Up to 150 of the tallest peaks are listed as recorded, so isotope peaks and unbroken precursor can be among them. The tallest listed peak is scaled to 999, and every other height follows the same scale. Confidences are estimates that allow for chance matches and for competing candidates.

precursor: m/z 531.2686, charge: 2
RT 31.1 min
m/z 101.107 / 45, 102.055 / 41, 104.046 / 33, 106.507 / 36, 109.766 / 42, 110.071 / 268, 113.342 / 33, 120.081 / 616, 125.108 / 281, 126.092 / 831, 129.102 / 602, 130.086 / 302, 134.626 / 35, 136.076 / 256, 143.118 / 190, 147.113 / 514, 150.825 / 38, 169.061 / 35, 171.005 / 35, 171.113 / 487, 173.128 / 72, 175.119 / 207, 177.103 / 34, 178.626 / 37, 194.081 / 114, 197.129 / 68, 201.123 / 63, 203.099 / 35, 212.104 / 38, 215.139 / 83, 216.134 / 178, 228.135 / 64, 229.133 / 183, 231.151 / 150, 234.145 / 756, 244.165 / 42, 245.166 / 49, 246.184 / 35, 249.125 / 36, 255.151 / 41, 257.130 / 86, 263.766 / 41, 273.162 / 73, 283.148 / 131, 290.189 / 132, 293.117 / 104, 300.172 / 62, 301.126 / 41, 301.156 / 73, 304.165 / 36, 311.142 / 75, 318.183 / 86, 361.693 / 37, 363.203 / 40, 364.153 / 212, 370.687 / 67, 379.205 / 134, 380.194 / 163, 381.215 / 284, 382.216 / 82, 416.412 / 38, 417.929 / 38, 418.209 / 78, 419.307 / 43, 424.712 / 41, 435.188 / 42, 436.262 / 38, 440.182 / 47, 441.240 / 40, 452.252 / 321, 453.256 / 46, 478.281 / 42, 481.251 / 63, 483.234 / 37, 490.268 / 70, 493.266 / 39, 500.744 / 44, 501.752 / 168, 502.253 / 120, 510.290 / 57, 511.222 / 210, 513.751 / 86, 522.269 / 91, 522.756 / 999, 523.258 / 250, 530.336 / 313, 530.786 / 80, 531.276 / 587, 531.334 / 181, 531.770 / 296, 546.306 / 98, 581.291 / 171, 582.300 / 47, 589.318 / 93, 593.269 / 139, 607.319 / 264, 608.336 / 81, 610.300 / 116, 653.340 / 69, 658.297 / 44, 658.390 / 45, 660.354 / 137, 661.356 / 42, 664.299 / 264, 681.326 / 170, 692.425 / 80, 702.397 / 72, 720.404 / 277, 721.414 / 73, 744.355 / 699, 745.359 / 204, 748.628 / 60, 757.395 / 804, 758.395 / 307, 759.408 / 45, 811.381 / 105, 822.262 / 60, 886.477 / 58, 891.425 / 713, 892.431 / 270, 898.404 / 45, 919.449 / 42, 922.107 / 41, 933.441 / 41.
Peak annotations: 147.113 y1 +K | 234.145 y2 +S | 381.215 y3 +F | 452.252 y4 +A | 581.291 y5 +E | 744.355 y6 +Y | 891.425 y7 +F | 171.113 b1 +[+42.0106]-K | 318.183 b2 +F | 481.251 b3 +Y | 681.326 b5 +EA | 129.102 y1-H2O | 130.086 y1-NH3 | 216.134 y2-H2O | 363.203 y3-H2O | 300.172 b2-H2O | 301.156 b2-NH3 | 593.269 b4-NH3 | 664.299 b5-NH3 | 811.381 b6-NH3 | 898.404 b7-NH3 | 143.118 a1 | 290.189 a2 | 522.269 prec-H2O^2+ | 522.756 prec-NH3^2+ | 311.142 internal FY | 364.153 internal YEA | 435.188 internal EAFS | 440.182 internal FYE | 511.222 internal FYEA | 101.107 Imm-K | 102.055 Imm-E | 120.081 Imm-F | 136.076 Imm-Y | 382.216 y3 iso1 | 453.256 y4 iso1 | 523.258 prec-NH3^2+ iso1 | 745.359 y6 iso1 | 892.431 y7 iso1
Best match: [+42.0106]-KFYEAFSK - near certain
Modified residues: acetylation on the N-terminus
Elemental formula: C52H72N10O14
Calculated monoisotopic mass: 1060.5229 Da
Observed mass: 1060.523 Da

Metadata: The sample comes from Homo sapiens. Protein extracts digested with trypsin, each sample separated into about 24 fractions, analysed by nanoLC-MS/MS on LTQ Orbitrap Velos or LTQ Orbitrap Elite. The peptides result from digestion with trypsin. Fragmented using HCD.